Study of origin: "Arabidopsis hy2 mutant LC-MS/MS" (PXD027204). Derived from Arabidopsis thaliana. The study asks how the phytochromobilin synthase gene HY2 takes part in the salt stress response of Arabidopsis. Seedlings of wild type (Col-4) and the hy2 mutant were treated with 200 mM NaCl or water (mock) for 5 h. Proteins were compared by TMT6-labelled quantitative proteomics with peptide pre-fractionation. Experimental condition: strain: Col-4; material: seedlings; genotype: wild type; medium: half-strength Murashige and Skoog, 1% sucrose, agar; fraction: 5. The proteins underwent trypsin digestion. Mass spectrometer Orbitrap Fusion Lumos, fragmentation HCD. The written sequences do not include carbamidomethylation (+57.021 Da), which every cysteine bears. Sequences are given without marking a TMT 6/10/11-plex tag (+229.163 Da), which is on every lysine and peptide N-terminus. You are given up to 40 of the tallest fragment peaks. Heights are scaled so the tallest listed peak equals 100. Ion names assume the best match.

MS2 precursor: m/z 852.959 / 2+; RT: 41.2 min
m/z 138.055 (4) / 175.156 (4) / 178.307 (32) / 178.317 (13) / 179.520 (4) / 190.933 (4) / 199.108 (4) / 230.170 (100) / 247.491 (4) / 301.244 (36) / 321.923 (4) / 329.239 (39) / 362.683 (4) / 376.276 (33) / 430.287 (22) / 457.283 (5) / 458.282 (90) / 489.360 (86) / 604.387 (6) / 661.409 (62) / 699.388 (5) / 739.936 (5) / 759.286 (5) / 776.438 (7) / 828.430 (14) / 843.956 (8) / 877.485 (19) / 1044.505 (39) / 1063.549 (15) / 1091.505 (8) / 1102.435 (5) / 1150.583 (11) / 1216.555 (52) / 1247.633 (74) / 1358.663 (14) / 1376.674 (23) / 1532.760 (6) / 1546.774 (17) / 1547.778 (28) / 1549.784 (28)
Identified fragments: 376.276 y1 +K | 489.360 y2 +L | 604.387 y3 +D | 661.409 y4 +G | 776.438 y5 +D | 877.485 y6 +T | 1063.549 y8 +GE | 1150.583 y9 +S | 1247.633 y10 +P | 1376.674 y11 +E | 329.239 b1 +V | 458.282 b2 +E | 699.388 b5 +PSG | 828.430 b6 +E | 1044.505 b8 +TD | 1216.555 b10 +GD | 1358.663 y11-H2O | 301.244 a1 | 430.287 a2 | 843.956 parent-H2O^2 | 230.170 intact tag
Proposed peptides:
* VEPSGETDGDLK (0.99)
PTMs: only the fixed ones | Molecular formula: C67[13C]8H123N15[15N]2O27 | Calculated mass: 1703.8983 Da | Matched intensity: 80% | Residues whose order the peaks leave open: none